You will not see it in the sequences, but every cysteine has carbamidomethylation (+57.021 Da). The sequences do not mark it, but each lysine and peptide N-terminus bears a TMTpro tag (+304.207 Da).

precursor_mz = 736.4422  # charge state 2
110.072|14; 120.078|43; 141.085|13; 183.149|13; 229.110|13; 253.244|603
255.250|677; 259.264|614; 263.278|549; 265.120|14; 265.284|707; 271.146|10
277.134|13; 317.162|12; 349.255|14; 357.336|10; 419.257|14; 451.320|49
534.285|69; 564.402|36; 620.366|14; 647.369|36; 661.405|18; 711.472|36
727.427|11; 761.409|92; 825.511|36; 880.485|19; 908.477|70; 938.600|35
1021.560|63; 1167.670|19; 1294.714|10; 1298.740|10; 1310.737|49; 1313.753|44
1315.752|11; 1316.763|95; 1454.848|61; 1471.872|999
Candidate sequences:
1. NDLNFIK (90%)
Formula: C55[13C]14H112N12[15N]4O18
Calculated mass: 1470.8692 Da
Error: +0.5 ppm
Explained intensity: 31%
Backbone bonds with an ion: 6 of 6
Termini: one end was not made by the enzyme
Labelled peaks: 120.078 [Imm-F]; 419.257 [b1]; 451.320 [y1]; 534.285 [b2]; 564.402 [y2]; 647.369 [b3]; 711.472 [y3]; 727.427 [precursor-H2O^2]; 761.409 [b4]; 825.511 [y4]; 880.485 [a5]; 908.477 [b5]; 938.600 [y5]; 1021.560 [b6]; 1471.872 [precursor]

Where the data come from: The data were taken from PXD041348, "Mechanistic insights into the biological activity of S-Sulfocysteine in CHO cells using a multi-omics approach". The sample comes from Cricetulus griseus. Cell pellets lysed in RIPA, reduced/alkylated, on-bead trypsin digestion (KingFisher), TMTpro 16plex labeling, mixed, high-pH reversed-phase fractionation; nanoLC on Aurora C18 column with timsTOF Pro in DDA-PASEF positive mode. Conditions of this sample: run type: fraction series; strain: CHO-K1 GS; material: cells; extract: tryptic peptides, high pH reversed-phase fraction; fraction: fraction 3. Digestion enzyme: trypsin. The spectra were recorded on timsTOF Pro.